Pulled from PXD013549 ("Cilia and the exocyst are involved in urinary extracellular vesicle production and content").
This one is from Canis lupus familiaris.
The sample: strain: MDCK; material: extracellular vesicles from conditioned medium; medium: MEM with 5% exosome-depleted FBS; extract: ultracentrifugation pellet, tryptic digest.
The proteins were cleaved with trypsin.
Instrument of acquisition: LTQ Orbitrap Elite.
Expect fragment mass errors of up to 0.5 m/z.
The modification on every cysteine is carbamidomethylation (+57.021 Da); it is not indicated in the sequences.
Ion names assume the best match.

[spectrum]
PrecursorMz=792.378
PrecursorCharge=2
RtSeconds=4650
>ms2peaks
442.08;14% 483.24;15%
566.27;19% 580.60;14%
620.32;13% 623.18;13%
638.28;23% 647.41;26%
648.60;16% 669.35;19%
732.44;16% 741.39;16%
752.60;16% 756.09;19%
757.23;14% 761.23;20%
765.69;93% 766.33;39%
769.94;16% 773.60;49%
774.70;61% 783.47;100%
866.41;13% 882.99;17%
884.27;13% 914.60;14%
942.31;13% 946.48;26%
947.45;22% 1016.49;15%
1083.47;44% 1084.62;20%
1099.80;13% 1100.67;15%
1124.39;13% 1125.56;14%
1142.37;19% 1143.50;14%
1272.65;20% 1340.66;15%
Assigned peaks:
1083.47 → y9
766.33 → y7-NH3
946.48 → y8
638.28 → b6
1084.62 → y9 isotope
1142.37 → b10
669.35 → y6
483.24 → b5-H2O
1340.66 → b12
1125.56 → b10-NH3
1143.50 → b10 isotope
442.08 → y4
620.32 → b6-H2O or b11^2+
1124.39 → b10-H2O
Peptide call: EGQDAHYNNLPTPK
ID confidence: 99%
Modified residues: none; Formula: C68H102N20O24; Backbone bonds with an ion: 5 of 13; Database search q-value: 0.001; Protein match: Keratin, type I cytoskeletal 19 (KRT14, A0A8I3NXE8); Location: 479-492; Cleavage: one end was not made by the enzyme; Residues whose order the peaks leave open: E1-A5, Y7-N8, N9-L10, P11-T12, P13-K14